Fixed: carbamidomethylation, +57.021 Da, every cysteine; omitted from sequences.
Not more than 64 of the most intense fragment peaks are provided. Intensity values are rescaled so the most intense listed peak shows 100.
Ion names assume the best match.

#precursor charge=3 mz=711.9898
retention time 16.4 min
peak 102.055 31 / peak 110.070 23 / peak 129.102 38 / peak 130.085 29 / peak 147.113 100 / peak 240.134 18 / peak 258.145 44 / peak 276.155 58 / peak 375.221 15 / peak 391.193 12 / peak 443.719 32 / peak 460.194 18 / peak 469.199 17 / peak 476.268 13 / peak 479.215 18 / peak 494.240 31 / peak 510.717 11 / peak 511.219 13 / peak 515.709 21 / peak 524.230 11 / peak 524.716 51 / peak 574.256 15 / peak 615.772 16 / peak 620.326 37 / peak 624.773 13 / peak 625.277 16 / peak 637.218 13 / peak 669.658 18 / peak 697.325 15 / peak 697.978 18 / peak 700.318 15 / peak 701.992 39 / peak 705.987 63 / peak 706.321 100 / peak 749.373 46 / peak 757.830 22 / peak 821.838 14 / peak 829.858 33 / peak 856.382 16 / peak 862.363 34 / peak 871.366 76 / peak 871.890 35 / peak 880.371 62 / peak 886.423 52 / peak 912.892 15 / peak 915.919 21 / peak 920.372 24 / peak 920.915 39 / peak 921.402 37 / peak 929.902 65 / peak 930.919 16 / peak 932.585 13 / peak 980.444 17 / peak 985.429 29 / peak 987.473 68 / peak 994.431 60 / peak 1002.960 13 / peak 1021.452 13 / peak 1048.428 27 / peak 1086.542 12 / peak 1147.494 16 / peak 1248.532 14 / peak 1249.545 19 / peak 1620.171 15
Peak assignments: {"147.113": "y1 +K", "276.155": "y2 +E", "375.221": "y3 +V", "476.268": "y4 +T", "620.326": "y6 +GS", "749.373": "y7 +E", "886.423": "y8 +H", "443.719": "y8(2+)", "987.473": "y9 +T", "494.240": "y9(2+)", "1086.542": "y10 +V", "856.382": "y15(2+)", "1002.960": "y17(2+) +HR", "920.372": "b7", "1048.428": "b8 +Q", "524.716": "b8(2+)", "1147.494": "b9 +V", "574.256": "b9(2+)", "1248.532": "b10 +T", "624.773": "b10(2+)", "757.830": "b12(2+) +HE", "829.858": "b14(2+) +GS", "880.371": "b15(2+) +T", "929.902": "b16(2+) +V", "994.431": "b17(2+) +E", "129.102": "y1-18", "130.085": "y1-17", "258.145": "y2-18", "515.709": "b8-18(2+)", "615.772": "b10-18(2+)", "871.366": "b15-18(2+)", "920.915": "b16-18(2+)", "921.402": "b16-17(2+)", "985.429": "b17-18(2+)", "102.055": "a1", "705.987": "parent-18(3+)", "706.321": "parent-17(3+)", "110.070": "immonium H", "625.277": "b10(2+) M+1", "1249.545": "b10 M+1"}
Candidate: [+42.0106]-SHRSYSCQVTHEGSTVEK
Estimated probability: 99%
Calculated mass: 2132.9545 Da
Share of listed intensity explained: 78%
Bond coverage: 12 of 17

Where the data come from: This one is from Homo sapiens. Proteolysis: trypsin. MS/MS fragmentation: HCD.